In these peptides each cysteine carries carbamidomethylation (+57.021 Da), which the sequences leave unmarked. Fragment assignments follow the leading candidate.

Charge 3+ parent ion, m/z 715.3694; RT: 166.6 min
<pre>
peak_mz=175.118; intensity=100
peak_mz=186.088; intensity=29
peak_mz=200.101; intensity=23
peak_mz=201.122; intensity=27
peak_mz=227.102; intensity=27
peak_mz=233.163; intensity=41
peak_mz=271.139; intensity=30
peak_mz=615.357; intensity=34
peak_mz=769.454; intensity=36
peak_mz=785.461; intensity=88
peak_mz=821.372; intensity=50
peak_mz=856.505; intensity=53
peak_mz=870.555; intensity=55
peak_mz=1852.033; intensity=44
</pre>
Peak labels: y(1) 175.118, y(5) 615.357, y(7) 785.461, y(8) 856.505, b(8) 821.372, int. QA 200.101, int. PE 227.102
Suggested sequence: IPSSAYSDPEQLAGLLQQAR, strong
Formula: C93H150N26O32 | Mass error: -2.1 ppm | Share of listed intensity explained: 59% | Backbone bonds with an ion: 5 of 19 | Source protein: DUF3509 domain-containing protein (PA1852, Q9I2P3) | Position in protein: 53-72 | Order not fixed by the main ion series: I1-D8, P9-L12, G14-L15, L16-A19

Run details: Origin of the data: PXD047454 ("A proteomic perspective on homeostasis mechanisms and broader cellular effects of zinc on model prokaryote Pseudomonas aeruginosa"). Biological source: Pseudomonas aeruginosa PAO1. Recorded for this sample: material: cells; medium: M9 minimal medium; time: 16 h (mid-log phase). Digested with trypsin. Spectrometer: Q Exactive.